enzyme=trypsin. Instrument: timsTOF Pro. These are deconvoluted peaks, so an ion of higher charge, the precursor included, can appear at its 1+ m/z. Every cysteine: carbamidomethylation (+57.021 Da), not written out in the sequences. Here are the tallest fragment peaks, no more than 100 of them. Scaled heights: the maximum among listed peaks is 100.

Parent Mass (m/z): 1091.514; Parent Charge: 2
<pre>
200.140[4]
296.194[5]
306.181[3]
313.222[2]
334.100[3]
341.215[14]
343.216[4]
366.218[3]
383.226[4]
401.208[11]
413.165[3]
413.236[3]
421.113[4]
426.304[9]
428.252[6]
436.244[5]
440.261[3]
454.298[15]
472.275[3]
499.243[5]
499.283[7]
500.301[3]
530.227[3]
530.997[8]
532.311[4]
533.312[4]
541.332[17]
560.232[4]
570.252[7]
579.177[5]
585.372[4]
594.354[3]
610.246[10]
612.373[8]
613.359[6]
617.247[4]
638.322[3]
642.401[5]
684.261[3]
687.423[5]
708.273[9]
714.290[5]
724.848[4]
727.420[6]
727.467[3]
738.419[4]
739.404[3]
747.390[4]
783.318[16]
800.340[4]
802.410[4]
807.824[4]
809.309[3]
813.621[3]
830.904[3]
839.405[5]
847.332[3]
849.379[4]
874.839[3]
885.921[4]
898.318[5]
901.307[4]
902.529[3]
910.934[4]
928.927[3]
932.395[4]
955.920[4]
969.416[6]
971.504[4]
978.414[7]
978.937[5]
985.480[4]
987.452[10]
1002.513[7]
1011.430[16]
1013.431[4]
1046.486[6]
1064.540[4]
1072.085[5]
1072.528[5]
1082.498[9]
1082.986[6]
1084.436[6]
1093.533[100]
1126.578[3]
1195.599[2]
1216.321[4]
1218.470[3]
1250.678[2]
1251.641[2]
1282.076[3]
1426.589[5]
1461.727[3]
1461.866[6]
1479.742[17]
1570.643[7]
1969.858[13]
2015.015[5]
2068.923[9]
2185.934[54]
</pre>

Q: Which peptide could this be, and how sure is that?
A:
1) LLNISAGSDNSVLDSSSDMEK	0.99

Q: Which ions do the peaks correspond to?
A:
y7: 783.318
y9: 1011.430
y13: 1426.589
y15: 1570.643
y19++: 978.414
y20: 2068.923
b3: 341.215
b4: 454.298
b5: 541.332
b6: 612.373
b10: 985.480
b11: 1072.528
y19-H2O++: 969.416
b6-H2O: 594.354
b8-H2O: 738.419
b8-NH3: 739.404
a3: 313.222
a4: 426.304
precursor-H2O++: 1082.498
precursor-NH3++: 1082.986

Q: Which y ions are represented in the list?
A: y7, y9, y13, y15, y19 and y20.